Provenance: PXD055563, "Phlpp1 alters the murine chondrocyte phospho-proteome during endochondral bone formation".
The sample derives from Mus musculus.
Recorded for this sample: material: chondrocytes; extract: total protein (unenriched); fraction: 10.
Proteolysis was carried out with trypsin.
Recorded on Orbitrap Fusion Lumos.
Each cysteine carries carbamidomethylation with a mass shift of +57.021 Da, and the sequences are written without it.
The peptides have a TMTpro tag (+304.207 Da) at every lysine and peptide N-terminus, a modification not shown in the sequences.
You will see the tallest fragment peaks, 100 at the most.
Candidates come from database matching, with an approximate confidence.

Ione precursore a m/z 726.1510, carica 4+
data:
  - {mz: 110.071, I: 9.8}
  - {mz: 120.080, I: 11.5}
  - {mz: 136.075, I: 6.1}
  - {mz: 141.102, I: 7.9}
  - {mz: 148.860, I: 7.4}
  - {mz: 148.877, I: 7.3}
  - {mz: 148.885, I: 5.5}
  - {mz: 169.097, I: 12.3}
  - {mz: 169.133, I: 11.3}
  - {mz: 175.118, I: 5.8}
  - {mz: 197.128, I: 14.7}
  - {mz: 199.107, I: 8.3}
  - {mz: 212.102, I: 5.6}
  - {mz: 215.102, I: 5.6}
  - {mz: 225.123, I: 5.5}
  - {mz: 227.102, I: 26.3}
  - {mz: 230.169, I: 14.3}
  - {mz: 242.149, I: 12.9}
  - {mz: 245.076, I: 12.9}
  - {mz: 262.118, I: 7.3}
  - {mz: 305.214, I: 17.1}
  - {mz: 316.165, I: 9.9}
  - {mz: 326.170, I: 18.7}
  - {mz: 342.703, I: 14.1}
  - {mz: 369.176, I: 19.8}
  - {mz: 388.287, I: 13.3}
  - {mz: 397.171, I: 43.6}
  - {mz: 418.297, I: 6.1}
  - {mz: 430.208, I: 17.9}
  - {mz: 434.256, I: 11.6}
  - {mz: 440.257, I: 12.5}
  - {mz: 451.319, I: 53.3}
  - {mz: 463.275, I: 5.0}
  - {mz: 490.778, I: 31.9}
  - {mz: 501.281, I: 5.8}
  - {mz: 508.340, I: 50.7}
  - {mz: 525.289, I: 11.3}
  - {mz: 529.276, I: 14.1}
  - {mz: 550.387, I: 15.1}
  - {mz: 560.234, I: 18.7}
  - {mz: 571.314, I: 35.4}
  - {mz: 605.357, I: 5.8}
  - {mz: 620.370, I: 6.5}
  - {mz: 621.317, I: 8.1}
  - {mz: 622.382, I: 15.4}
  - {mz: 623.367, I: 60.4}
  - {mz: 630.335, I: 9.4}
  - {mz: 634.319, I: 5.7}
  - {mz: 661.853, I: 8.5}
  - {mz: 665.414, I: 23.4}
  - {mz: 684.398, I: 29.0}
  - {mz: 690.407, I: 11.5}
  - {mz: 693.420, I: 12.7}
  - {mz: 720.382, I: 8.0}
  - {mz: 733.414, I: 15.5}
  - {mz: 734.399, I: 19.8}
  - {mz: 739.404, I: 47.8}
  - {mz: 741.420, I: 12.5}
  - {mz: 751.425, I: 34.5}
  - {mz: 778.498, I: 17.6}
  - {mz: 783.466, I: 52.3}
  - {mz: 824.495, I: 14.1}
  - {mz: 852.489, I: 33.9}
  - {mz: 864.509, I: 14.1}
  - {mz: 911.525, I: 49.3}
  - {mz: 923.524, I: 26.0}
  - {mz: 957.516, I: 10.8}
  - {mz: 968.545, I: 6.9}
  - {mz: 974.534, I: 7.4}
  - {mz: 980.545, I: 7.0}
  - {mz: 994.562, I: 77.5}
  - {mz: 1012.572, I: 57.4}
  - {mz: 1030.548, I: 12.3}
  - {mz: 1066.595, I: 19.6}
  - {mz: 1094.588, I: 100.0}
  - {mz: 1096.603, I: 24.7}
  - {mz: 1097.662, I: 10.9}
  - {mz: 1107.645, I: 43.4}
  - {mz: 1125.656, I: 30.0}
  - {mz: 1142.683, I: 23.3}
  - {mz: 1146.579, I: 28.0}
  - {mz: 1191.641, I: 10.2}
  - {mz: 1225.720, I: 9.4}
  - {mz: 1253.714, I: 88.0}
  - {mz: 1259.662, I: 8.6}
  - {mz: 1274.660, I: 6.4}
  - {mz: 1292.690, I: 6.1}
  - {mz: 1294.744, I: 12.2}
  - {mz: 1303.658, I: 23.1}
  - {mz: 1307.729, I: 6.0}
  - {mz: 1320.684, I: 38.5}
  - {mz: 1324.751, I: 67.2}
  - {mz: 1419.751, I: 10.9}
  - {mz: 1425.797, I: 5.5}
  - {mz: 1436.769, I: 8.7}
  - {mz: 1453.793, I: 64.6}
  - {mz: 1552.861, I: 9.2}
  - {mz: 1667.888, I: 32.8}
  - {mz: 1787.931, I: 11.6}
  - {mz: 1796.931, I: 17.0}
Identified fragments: 451.32 y1 | 508.34 y2 | 623.37 y3 | 751.43 y4 | 864.51 y5 | 434.26 b1 | 571.31 b2 | 684.40 b3 | 342.70 b3^2 | 783.47 b4 | 911.53 b5 | 1012.57 b6 | 1125.66 b7 | 1253.71 b8 | 1324.75 b9 | 1453.79 b10 | 1552.86 b11 | 1667.89 b12 | 1796.93 b13 | 605.36 y3-18 | 733.41 y4-18 | 734.40 y4-17 | 994.56 b6-18 | 1107.65 b7-18 | 1307.73 b9-17 | 1436.77 b10-17 | 1097.66 a7 | 1225.72 a8 | 1425.80 a10 | 215.10 internal VD | 242.15 internal LQ | 245.08 internal DE | 110.07 imm. H | 305.21 cleaved tag
Rank 1: EHLVQTLQAEVDELQIQDGK 99%
Mods: only the fixed ones; Chemical formula: C114[13C]14H211N29[15N]4O42; Calculated mass: 2900.5740 Da; Precursor mass error: +0.3 ppm; Bonds covered: 18 of 19; Source protein: Golgin subfamily A member 3 (Golga3, P55937); Location: 1223-1242; Species: Mus musculus; Measured neutral mass: 2900.575 Da; Stretches of unproven order: L14-Q15